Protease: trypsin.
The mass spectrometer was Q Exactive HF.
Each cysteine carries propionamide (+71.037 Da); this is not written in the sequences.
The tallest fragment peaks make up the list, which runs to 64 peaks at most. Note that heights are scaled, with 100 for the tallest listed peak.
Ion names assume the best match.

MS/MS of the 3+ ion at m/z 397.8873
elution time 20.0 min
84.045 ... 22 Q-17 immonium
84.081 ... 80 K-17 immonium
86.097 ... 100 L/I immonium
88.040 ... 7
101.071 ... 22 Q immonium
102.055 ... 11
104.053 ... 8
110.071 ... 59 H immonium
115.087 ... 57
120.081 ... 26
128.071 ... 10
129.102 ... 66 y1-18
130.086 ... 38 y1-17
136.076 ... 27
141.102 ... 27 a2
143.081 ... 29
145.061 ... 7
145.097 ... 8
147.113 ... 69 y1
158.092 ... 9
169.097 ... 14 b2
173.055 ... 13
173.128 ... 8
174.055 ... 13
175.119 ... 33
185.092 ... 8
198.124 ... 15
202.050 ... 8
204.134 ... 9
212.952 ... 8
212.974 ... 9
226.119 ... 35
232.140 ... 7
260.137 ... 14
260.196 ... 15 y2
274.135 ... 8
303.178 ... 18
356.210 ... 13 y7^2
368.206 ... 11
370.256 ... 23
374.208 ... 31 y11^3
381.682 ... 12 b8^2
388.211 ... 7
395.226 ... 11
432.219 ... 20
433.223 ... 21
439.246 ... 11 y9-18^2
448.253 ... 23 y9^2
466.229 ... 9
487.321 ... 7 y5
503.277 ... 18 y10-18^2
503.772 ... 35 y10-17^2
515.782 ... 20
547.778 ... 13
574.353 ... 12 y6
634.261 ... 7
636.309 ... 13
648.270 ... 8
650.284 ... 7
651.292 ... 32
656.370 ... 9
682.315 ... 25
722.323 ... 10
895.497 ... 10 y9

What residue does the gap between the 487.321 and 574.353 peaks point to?
For a gap of 87.032, the match is serine (S), with residue mass 87.032.

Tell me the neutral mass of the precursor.
The value is 1190.640 Da, the product of (m/z − 1.00728) and 3.

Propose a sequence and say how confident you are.
APQPSHSGAVLK
Confidence in the match: very high
Runners-up: none